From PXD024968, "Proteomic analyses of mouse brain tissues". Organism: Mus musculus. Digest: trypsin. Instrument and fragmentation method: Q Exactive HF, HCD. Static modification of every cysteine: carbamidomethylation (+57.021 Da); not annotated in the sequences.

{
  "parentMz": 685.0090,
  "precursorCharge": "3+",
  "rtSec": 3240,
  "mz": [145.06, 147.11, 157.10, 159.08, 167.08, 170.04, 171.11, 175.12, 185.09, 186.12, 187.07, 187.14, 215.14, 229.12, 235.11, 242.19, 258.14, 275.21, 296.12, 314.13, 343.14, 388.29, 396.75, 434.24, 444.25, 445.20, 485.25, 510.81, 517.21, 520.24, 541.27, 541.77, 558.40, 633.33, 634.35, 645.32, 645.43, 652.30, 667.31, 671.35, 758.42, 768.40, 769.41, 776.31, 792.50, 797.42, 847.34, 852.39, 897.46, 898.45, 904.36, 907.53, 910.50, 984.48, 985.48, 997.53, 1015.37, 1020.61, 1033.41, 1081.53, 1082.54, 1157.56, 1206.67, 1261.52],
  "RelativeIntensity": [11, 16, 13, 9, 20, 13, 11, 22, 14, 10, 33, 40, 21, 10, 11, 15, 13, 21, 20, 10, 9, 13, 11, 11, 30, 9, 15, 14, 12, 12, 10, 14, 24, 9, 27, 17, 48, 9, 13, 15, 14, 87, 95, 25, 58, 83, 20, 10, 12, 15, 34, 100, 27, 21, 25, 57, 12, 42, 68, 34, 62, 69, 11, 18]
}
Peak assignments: 147.11 y1 +K, 275.21 y2 +K, 388.29 y3 +L, 558.40 y5 +GL, 645.43 y6 +S, 792.50 y7 +F, 396.75 y7(2+), 907.53 y8 +D, 1020.61 y9 +L, 510.81 y9(2+), 1206.67 y11 +GE, 145.06 b2 +SG, 445.20 b5 +DGK, 776.31 b8 +SED, 847.34 b9 +A, 904.36 b10 +G, 1033.41 b11 +E, 517.21 b11(2+), 1261.52 b13 +LD, 258.14 internal SGL
Candidate: SGDGKSEDAGELDFSGLLKK [confident, 99%]
Chemical formula: C87H141N23O34
Calculated mass: 2052.0011 Da
Precursor error: +2.0 ppm
Cleavages seen: 13 of 19
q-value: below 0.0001
From protein: Myosin-binding protein C, fast-type (Mybpc2, Q5XKE0)
Protein's organism: Mus musculus
Neutral mass: 2052.005 Da